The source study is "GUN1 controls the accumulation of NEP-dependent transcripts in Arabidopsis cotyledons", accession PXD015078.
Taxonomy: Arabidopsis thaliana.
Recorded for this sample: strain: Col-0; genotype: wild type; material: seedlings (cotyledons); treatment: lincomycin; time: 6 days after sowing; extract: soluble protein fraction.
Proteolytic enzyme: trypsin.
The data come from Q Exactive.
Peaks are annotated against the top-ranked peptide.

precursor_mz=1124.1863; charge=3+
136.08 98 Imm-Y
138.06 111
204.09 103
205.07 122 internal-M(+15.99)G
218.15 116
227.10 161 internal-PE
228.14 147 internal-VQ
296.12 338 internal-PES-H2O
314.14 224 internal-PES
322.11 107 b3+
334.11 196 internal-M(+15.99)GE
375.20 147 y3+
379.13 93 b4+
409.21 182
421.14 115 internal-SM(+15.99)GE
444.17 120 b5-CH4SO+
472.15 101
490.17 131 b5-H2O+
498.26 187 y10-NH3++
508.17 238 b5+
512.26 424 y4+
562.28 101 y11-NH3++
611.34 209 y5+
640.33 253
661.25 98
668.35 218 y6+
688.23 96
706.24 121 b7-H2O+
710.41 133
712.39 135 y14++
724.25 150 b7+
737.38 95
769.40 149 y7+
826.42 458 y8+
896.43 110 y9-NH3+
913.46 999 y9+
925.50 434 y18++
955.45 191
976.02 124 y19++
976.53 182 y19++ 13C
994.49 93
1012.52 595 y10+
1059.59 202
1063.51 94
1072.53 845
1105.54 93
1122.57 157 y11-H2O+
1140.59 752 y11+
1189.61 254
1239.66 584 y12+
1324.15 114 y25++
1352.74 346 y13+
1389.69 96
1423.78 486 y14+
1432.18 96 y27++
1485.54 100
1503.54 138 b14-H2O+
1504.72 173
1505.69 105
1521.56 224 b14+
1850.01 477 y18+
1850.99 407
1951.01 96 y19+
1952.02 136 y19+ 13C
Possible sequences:
#1 SSM(+15.99)GESESTDETYTPESIALVQVSGTGVHNNK - 99%
Monoisotopic mass: 3369.5154 Da | Precursor mass error: +6.4 ppm | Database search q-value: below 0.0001 | Neutral mass: 3369.537 Da | Order taken from the database: S1-M3, S6-E7, S8-Y13, P15-I18, N30-K32